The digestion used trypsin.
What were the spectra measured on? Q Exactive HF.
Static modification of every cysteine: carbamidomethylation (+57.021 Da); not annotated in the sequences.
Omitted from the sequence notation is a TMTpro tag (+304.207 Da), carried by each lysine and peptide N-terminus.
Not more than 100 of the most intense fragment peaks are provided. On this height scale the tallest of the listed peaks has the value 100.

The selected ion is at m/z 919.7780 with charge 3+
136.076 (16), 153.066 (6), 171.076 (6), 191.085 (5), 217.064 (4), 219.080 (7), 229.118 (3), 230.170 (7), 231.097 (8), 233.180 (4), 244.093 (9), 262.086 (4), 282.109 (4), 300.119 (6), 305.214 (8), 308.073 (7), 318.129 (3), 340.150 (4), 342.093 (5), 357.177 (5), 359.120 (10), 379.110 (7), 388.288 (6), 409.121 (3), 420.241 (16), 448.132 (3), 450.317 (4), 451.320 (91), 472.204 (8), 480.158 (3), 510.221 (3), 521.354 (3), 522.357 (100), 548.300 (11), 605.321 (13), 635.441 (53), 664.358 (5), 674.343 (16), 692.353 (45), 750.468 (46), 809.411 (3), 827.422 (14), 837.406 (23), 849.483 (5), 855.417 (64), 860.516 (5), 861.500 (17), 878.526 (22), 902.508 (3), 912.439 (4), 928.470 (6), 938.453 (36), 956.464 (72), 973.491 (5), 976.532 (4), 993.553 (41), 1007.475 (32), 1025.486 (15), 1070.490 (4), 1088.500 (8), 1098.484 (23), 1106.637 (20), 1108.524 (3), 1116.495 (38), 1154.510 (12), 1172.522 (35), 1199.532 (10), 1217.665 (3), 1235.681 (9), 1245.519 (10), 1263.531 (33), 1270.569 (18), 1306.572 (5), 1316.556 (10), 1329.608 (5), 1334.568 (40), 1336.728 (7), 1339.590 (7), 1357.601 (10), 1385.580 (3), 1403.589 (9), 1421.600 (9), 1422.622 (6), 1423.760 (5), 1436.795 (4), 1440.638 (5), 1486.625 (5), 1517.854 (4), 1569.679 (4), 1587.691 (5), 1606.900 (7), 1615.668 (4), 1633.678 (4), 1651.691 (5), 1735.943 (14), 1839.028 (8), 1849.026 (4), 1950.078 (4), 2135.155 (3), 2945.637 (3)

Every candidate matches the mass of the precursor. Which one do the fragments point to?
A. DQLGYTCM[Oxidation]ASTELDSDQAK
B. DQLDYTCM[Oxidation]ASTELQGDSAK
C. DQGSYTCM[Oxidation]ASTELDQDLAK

C, that is, DQGSYTCM[Oxidation]ASTELDQDLAK. The b and y ions that match come to 5 for A, 4 for B and 21 for C.

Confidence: 0.99
Fragment assignments: 522.357 [y2]; 451.320 [y1]; 956.464 [b6]; 855.417 [b5]; 635.441 [y3]; 750.468 [y4]; 692.353 [b4]; 993.553 [y6]; 1334.568 [b9]; 1116.495 [b7]; 938.453 [b6-18]; 1263.531 [b8]; 1098.484 [b7-18]; 837.406 [b5-18]; 878.526 [y5]; 1106.637 [y7]; 1270.569 [b9-64]; 861.500 [y5-17]; 420.241 [b1]; 136.076 [Imm-Y]; 674.343 [b4-18]; 827.422 [a5]; 605.321 [b3]; 548.300 [b2]; 1199.532 [b8-64]; 359.120 [internal-DQD]; 1245.519 [b8-18]; 1316.556 [b9-18]; 1357.601 [b10-64]; 1403.589 [b10-18]; 244.093 [internal-DQ]; 1235.681 [y8]; 1421.600 [b10]; 472.204 [internal-LDQD]; 305.214 [intact tag]; 1088.500 [a7]; 231.097 [internal-TE]; 219.080 [internal-M[Oxidation]A]; 379.110 [internal-CM[Oxidation]A]; 308.073 [internal-CM[Oxidation]]; 1336.728 [y9]; 928.470 [a6]; 300.119 [internal-STE-18]; 1423.760 [y10]; 1587.691 [b12-64]; 1306.572 [a9]; 664.358 [a4]; 1651.691 [b12]; 357.177 [internal-LDQ]; 860.516 [y5-18]; 191.085 [internal-M[Oxidation]A-28]; 976.532 [y6-17]; 1633.678 [b12-18]; 262.086 [internal-TC]; 318.129 [internal-STE]; 1217.665 [y8-18]; 480.158 [internal-TCM[Oxidation]A]; 409.121 [internal-TCM[Oxidation]]; 229.118 [internal-LD]